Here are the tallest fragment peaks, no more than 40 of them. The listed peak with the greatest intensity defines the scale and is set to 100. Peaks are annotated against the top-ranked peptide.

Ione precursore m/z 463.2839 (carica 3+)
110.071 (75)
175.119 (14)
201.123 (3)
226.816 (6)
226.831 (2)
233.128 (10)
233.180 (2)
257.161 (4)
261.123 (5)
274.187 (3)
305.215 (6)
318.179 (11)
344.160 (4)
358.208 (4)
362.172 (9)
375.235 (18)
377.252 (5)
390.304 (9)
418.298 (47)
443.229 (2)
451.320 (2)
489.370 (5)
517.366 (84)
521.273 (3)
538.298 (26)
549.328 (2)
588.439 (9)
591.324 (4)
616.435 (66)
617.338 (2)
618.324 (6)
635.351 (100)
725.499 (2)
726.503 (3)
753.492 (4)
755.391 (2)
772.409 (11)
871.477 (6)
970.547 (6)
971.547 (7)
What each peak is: {"175.119": "y1", "274.187": "y2", "375.235": "y3", "538.298": "y4", "635.351": "y5", "318.179": "y5^2+", "772.409": "y6", "871.477": "y7", "970.547": "y8", "418.298": "b1", "517.366": "b2", "616.435": "b3", "753.492": "b4", "377.252": "b4^2+", "257.161": "y2-17", "358.208": "y3-17", "521.273": "y4-17", "617.338": "y5-18", "618.324": "y5-17", "390.304": "a1", "489.370": "a2", "588.439": "a3", "725.499": "a4", "201.123": "int(TV)", "233.128": "int(PY-28)", "261.123": "int(PY)", "344.160": "int(PYT-18)", "362.172": "int(PYT)", "110.071": "imm(H)", "305.215": "whole tag", "971.547": "y8 iso1"}
Ranking:
1) (+304.21)-LVVHPYTVR (99%)
Modifications: a TMTpro tag on the N-terminus | Explained intensity: 96% | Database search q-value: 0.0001 | Observed mass: 1386.830 Da

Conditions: Proteins were proteolysed with trypsin. The spectra were recorded on Orbitrap Fusion Lumos.